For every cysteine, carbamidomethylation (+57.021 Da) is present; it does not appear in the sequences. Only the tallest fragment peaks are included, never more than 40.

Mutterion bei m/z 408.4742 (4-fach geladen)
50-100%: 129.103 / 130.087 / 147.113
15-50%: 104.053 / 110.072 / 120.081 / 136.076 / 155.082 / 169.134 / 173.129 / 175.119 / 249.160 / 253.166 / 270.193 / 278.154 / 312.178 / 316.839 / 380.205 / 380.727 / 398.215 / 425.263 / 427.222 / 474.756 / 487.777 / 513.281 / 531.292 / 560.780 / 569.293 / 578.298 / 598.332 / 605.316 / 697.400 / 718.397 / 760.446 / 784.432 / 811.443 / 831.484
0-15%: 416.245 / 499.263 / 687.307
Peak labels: 129.103 is y1-H2O; 147.113 is y1; 130.087 is y1-NH3; 278.154 is y2; 487.777 is y9^2; 569.293 is b11-H2O^2; 253.166 is b2-NH3; 380.205 is y14^4; 104.053 is Imm-M; 578.298 is b11^2; 531.292 is y10^2; 270.193 is b2; 513.281 is b4
Peptide: LRQDGSGVRADVVMK - 99%
PTMs: none; Calculated mass: 1629.8621 Da; Explained intensity: 47%; Cleavages seen: 8 of 14; Protein: Transmembrane protease serine 11D (TMPRSS11D, O60235); Position in protein: 105-119; Protein's organism: Homo sapiens; Measured neutral mass: 1629.868 Da; Order taken from the database: Q3-D4, G7-D11

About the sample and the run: Sample organism: Homo sapiens. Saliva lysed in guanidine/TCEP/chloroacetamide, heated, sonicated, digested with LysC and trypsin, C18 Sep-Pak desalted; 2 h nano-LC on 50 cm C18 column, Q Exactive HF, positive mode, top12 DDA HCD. Sample details: material: stimulated saliva; extract: LysC and trypsin digest; method: nano-LC C18 reversed phase, Q Exactive HF, top12 DDA HCD. Proteolysis was carried out with trypsin. Method used for fragmentation: HCD.